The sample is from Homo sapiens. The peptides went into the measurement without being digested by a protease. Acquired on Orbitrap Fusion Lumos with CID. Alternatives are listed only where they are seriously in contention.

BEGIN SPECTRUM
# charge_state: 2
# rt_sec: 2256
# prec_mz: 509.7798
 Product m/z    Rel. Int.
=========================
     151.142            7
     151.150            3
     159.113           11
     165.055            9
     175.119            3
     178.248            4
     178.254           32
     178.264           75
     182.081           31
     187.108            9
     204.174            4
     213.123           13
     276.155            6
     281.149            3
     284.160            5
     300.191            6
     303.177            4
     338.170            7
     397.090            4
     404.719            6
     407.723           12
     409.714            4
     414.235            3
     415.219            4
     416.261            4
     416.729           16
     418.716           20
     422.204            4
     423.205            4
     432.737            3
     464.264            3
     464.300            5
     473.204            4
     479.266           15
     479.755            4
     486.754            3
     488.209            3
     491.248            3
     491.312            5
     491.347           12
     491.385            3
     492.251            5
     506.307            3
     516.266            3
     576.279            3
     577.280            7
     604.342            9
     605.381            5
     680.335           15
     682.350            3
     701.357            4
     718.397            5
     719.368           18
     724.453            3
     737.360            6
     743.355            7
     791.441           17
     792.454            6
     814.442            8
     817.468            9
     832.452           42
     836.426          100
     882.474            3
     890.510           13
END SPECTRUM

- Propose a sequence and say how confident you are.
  {"SVLDTSLQR": "very strong, 99%"}

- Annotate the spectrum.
  y1 = 175.119, y2 = 303.177, y3 = 416.261, y5 = 604.342, y6 = 719.368, y7 = 832.452, y7^2 = 416.729, b2 = 187.108, b3 = 300.191, b4 = 415.219, b5 = 516.266, y6-H2O = 701.357, y7-H2O = 814.442, y7-H2O^2 = 407.723, a2 = 159.113
Probable co-eluting peptide: DSIHQVGVY, 2+, precursor 509.25. Ions: y1 = 182.081, y2 = 281.149, y3 = 338.170, b6 = 680.335, b7 = 737.360, b8 = 836.426